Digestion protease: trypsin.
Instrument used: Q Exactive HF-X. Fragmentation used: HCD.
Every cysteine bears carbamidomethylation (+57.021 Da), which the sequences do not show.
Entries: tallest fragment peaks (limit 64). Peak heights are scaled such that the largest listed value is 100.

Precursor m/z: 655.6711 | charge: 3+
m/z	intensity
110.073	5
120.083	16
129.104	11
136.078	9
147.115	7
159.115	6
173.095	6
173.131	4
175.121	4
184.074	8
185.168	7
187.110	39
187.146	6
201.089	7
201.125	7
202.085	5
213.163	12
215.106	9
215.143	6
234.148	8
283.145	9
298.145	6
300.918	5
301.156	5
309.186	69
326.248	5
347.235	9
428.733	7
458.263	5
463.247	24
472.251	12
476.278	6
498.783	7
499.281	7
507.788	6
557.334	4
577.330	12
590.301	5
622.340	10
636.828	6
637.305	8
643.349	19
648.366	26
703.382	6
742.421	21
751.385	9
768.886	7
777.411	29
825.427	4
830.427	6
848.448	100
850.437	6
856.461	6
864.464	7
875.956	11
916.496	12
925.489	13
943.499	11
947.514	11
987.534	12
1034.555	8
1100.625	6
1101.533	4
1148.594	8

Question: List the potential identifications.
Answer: DVTIYTHDGVIENGYIR 0.99

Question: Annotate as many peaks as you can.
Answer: 187.110 is a2 | 925.489 is y16++ | 916.496 is y16-H2O++ | 875.956 is y15++ | 622.340 is y5 | 215.106 is b2 | 136.078 is imm Y | 751.385 is y6 | 864.464 is y7 | 768.886 is y13++ | 636.828 is y11++ | 830.427 is b7 | 298.145 is b3-H2O | 110.073 is imm H | 825.427 is y14++ | 175.121 is y1 | 1101.533 is b10

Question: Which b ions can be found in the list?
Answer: b2, b7 and b10.

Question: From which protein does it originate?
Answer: N-acetylglucosamine-6-phosphate deacetylase (nagA, A0A1D2LZL7, Brochothrix thermosphacta), residues 7 to 23.

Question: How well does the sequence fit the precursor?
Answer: Compared with the calculated m/z (655.6619), the error amounts to +14.0 ppm.

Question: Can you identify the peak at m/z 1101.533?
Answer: That's b10 at m/z 1101.533, in other words the first 10 residues (DVTIYTHDGV), charge 1+.